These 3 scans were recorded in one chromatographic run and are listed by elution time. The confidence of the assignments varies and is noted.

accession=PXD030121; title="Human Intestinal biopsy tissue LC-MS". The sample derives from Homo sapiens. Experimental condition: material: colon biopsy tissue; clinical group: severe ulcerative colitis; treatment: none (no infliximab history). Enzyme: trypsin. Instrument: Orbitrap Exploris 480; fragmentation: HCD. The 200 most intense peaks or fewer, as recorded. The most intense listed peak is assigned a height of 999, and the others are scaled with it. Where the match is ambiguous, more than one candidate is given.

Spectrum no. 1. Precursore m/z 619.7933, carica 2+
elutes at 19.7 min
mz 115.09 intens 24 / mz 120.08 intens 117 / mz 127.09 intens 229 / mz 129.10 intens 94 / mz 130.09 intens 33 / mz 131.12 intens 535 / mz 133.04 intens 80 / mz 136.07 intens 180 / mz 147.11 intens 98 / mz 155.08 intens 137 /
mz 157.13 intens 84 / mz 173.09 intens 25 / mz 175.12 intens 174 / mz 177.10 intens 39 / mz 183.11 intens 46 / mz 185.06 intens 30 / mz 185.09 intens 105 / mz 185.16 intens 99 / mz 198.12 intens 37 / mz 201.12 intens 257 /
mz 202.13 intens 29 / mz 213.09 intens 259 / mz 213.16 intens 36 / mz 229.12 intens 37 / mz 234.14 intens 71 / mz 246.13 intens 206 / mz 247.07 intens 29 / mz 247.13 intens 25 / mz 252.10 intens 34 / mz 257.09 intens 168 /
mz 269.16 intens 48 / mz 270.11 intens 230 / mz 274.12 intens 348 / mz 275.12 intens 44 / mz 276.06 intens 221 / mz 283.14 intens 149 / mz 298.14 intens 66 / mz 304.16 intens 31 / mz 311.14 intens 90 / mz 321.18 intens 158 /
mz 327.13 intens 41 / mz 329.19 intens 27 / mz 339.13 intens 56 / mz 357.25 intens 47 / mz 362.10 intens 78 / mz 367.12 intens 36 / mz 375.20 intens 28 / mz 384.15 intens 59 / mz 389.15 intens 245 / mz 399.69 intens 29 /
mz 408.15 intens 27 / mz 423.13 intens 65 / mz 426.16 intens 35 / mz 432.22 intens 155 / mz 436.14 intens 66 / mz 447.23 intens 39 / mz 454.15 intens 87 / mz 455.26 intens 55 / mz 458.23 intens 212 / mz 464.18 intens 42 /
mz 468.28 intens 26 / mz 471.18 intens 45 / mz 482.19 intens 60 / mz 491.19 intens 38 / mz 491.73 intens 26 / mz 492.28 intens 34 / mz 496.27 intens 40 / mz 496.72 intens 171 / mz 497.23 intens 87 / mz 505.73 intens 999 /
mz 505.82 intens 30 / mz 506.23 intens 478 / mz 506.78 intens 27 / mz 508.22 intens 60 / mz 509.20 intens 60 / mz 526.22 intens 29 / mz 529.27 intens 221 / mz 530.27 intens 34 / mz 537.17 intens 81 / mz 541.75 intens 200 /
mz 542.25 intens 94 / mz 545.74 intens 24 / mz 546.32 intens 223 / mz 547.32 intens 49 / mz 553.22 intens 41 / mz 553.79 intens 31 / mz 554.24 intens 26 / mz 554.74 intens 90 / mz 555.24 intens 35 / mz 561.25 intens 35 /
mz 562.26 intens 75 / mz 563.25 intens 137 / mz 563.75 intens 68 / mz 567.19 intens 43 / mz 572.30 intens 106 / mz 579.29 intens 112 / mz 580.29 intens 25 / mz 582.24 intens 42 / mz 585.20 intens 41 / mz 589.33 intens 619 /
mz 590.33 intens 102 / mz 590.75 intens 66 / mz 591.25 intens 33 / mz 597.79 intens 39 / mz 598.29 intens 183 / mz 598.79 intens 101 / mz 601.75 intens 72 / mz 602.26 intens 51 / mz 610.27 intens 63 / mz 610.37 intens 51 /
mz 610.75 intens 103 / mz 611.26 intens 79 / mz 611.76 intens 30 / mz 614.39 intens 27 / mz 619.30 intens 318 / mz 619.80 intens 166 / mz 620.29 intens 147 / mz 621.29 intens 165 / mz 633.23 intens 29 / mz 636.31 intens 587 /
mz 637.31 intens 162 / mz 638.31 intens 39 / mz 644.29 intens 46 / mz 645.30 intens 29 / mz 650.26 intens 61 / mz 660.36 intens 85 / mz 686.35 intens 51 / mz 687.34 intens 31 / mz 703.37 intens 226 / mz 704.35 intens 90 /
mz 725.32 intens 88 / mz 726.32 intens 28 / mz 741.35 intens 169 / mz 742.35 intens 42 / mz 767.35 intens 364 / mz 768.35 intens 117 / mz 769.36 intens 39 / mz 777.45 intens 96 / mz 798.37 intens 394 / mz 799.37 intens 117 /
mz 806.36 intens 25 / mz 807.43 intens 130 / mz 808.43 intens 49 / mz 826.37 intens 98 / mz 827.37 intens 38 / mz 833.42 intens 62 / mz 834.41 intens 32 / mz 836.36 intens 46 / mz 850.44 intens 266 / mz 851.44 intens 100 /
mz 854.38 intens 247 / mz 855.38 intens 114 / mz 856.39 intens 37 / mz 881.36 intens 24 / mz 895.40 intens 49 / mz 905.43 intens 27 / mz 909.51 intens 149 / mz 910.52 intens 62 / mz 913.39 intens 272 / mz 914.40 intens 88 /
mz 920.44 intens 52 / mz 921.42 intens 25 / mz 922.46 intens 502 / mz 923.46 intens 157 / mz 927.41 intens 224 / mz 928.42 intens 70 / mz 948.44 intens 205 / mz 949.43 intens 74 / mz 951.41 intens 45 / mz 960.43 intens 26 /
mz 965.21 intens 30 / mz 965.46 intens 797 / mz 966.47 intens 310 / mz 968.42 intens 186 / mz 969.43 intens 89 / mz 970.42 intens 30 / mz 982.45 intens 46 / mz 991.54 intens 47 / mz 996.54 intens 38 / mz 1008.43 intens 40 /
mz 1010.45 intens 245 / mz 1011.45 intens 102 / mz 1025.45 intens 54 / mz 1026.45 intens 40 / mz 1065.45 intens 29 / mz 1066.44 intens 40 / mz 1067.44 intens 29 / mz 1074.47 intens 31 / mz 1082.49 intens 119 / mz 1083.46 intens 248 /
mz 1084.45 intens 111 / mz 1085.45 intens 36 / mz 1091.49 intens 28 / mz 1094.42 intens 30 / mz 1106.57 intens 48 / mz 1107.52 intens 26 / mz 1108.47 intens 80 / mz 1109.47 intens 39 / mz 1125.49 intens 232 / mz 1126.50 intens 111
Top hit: LC[+57.0215]DFNPK[+43.0058]SSK
Probability: 0.90
Calculated mass: 1237.5761 Da; Precursor error: -3.3 ppm; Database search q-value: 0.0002
Marked peaks: imm(F) = 120.08 | y1-H2O+ = 129.10 | y1-NH3+ = 130.09 | imm(C(cam)) = 133.04 | y1+ = 147.11 | y2+ = 234.14 | a2+ = 246.13 | a2+ M+1 = 247.13 | b2+ = 274.12 | b2+ M+1 = 275.12 | y3+ = 321.18 | b3+ = 389.15 | internal C[+57.0215]DF = 423.13 | y4+ = 492.28 | internal FNPK[+43.0058] = 530.27 | y9-H2O++ = 554.24 | y9-NH3++ = 554.74 | y9-NH3++ M+1 = 555.24 | y9++ = 563.25 | y9++ M+1 = 563.75 | y5-NH3+ = 572.30 | y5+ = 589.33 | y5+ M+1 = 590.33 | parent++ = 619.80 | b5-NH3+ = 633.23 | b5+ = 650.26 | y6-NH3+ = 686.35 | y6+ = 703.37 | y7+ = 850.44 | y7+ M+1 = 851.44 | y8-NH3+ = 948.44 | y8-NH3+ M+1 = 949.43 | y8+ = 965.46 | y8+ M+1 = 966.47 | b9-H2O+ = 1074.47 | y9-NH3+ = 1108.47 | y9-NH3+ M+1 = 1109.47 | y9+ = 1125.49 | y9+ M+1 = 1126.50

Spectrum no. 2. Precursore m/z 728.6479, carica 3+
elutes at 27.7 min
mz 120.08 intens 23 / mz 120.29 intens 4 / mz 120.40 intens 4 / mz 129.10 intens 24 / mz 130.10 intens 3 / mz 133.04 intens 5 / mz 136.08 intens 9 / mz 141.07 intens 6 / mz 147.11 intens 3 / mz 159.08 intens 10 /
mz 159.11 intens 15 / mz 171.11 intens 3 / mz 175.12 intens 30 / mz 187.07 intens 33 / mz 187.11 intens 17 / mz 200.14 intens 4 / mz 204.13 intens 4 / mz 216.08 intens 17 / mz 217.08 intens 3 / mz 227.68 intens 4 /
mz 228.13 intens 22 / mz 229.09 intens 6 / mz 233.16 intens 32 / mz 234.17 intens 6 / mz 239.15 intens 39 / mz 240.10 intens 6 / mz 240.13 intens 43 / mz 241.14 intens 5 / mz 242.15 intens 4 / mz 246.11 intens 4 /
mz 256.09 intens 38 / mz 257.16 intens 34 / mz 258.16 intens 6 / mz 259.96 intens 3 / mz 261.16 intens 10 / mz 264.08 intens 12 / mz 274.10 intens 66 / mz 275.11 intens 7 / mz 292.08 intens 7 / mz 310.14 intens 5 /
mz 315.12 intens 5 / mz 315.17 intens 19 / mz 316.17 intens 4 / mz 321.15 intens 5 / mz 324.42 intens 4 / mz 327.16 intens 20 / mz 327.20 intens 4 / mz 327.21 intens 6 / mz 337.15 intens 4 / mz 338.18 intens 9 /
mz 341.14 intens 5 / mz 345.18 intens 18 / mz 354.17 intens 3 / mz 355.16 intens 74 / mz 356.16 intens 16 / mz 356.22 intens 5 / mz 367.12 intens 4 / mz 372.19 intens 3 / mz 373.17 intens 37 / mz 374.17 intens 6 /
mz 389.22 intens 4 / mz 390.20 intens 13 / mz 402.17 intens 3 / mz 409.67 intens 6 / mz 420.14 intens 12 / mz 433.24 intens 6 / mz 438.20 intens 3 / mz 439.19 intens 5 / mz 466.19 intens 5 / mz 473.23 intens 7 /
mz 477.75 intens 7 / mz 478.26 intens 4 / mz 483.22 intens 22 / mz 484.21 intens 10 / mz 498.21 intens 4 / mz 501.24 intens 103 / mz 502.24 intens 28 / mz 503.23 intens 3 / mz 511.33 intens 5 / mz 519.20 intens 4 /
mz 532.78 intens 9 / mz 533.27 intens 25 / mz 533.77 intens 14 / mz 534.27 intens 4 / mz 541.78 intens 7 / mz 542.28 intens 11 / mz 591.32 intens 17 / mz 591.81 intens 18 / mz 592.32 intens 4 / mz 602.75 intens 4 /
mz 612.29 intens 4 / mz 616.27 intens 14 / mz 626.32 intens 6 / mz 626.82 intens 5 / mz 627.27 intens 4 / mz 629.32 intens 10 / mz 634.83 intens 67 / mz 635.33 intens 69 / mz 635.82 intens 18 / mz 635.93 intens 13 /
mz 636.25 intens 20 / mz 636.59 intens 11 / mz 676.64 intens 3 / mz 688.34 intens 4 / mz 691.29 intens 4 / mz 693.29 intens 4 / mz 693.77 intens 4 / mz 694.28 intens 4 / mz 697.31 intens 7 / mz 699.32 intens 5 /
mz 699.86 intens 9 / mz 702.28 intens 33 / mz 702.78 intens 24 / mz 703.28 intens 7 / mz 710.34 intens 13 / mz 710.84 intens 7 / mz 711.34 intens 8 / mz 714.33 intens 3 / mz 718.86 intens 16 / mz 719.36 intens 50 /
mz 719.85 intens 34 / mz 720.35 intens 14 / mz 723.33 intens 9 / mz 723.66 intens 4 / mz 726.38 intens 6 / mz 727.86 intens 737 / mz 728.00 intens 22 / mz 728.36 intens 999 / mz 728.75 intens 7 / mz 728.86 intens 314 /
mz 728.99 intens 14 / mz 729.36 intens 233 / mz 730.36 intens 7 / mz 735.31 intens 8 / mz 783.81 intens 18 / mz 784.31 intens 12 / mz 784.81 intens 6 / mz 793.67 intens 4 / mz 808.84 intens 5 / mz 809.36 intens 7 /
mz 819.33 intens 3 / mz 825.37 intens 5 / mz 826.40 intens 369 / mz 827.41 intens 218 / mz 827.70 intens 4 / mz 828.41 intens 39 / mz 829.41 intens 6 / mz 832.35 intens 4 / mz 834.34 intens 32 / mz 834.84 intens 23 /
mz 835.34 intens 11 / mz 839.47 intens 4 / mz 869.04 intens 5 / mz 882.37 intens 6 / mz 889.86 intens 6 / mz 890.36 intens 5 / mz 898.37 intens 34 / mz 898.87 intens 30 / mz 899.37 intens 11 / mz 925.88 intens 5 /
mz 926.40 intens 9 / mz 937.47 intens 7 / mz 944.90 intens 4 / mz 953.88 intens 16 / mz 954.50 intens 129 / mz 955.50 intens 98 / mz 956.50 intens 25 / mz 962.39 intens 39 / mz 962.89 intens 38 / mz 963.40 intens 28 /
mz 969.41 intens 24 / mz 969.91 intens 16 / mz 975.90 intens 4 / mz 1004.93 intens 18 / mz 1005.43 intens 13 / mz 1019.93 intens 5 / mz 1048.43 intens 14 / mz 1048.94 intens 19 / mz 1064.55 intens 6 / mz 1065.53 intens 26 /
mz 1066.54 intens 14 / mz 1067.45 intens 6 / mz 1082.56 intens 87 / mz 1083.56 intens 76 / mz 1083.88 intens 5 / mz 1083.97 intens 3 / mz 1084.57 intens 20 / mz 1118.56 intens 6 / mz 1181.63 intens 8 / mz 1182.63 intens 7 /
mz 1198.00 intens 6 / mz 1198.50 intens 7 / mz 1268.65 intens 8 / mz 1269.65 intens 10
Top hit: FIQQTYPSGGEEQAQYC[+57.0215]R with a sodium ion in place of a proton (+21.982 Da) (unlocalised)
Probability: 0.40
Marked peaks: imm(F) = 120.08 | imm(C(cam)) = 133.04 | imm(Y) = 136.08 | y1+ = 175.12 | a2+ = 233.16 | a2+ M+1 = 234.17 | b2+ = 261.16 | b3-NH3+ = 372.19 | b3+ = 389.22 | y3+ = 498.21 | y12-H2O++ = 693.29 | y12-NH3++ = 693.77 | y5+ = 697.31 | y12++ = 702.28 | y12++ M+1 = 702.78 | y13++ = 783.81 | y13++ M+1 = 784.31 | y13++ M+2 = 784.81 | y6+ = 825.37 | y14++ = 834.34 | y14++ M+1 = 834.84 | y14++ M+2 = 835.34 | y15-NH3++ = 889.86 | y15-NH3++ M+1 = 890.36 | y15++ = 898.37 | y15++ M+1 = 898.87 | y15++ M+2 = 899.37 | y16-NH3++ = 953.88 | y16++ = 962.39 | y16++ M+1 = 962.89 | y16++ M+2 = 963.40

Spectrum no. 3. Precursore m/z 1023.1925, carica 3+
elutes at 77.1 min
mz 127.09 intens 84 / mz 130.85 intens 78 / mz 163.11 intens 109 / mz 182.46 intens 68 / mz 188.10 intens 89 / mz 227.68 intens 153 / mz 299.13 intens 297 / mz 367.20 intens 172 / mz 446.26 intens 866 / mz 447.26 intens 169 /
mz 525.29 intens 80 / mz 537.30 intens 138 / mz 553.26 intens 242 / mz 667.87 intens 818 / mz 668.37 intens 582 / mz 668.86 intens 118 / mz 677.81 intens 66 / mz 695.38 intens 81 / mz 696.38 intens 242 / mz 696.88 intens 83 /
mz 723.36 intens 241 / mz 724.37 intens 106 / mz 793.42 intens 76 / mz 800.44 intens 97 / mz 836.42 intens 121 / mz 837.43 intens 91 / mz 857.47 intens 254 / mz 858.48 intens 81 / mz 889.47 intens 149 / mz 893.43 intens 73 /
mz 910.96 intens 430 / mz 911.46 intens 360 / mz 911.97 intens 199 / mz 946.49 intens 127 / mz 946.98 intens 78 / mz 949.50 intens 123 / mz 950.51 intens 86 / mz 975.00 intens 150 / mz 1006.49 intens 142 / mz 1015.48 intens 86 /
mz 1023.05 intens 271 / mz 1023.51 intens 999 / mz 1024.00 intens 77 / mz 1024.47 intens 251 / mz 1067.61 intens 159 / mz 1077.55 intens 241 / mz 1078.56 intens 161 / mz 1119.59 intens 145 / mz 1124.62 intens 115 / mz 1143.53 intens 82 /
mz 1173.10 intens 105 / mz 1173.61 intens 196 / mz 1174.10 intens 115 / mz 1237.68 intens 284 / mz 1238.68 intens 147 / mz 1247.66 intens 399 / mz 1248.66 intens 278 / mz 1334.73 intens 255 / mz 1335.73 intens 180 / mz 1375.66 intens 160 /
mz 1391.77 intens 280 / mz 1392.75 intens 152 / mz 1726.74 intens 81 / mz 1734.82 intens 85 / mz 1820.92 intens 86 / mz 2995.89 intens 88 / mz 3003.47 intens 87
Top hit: GIP[+15.9949]GPVGEP[+15.9949]GLLGAP[+15.9949]GQMGPP[+15.9949]GPLGP[+15.9949]SGLP[+15.9949]GLK
Probability: 0.30
Marked peaks: internal P[+15.9949]GQ = 299.13 | internal P[+15.9949]GPV = 367.20 | y11-H2O++ = 525.29 | b6+ = 537.30 | internal P[+15.9949]GPVGE = 553.26 | y14++ = 667.87 | y14++ M+1 = 668.37 | y14++ M+2 = 668.86 | y15++ = 696.38 | y15++ M+1 = 696.88 | b8+ = 723.36 | b8+ M+1 = 724.37 | y8+ = 800.44 | b9+ = 836.42 | b9+ M+1 = 837.43 | y9+ = 857.47 | y9+ M+1 = 858.48 | b10+ = 893.43 | y19++ = 910.96 | y19++ M+1 = 911.46 | y19++ M+2 = 911.97 | y20++ = 946.49 | y20++ M+1 = 946.98 | y21++ = 975.00 | y11+ = 1067.61 | b12+ = 1119.59 | y12+ = 1124.62 | y25++ = 1173.10 | y25++ M+1 = 1173.61 | y25++ M+2 = 1174.10 | y13+ = 1237.68 | y13+ M+1 = 1238.68 | b14+ = 1247.66 | b14+ M+1 = 1248.66 | y14+ = 1334.73 | y14+ M+1 = 1335.73 | y15+ = 1391.77 | y19+ = 1820.92